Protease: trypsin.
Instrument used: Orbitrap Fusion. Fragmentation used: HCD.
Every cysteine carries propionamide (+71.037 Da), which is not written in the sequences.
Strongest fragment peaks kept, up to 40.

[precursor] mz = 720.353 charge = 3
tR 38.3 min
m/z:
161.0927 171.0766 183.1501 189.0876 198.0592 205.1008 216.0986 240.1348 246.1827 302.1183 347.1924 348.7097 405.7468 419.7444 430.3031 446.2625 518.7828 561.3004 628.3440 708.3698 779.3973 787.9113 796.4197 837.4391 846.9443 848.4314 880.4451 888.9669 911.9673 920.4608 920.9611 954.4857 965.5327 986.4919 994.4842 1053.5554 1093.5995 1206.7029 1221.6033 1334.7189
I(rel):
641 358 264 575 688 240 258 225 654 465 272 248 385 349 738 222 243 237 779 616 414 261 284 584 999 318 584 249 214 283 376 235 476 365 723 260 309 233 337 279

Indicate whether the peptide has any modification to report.
Yes: oxidation on M4.

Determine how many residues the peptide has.
It contains 18 residues.

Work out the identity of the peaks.
161.0927,a2
171.0766,b2-H2O
189.0876,b2
246.1827,y2
302.1183,b3-H2O
430.3031,y4
787.9113,y13-NH3^2+
796.4197,y13^2+
837.4391,y7
846.9443,y14^2+
920.4608,y15^2+
920.9611,y15^2+ isotope
965.5327,y8
1093.5995,y9
1334.7189,y11

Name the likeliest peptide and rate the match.
1. STMM[Oxidation]TQEQIQKEYDALVK (prob. 99%)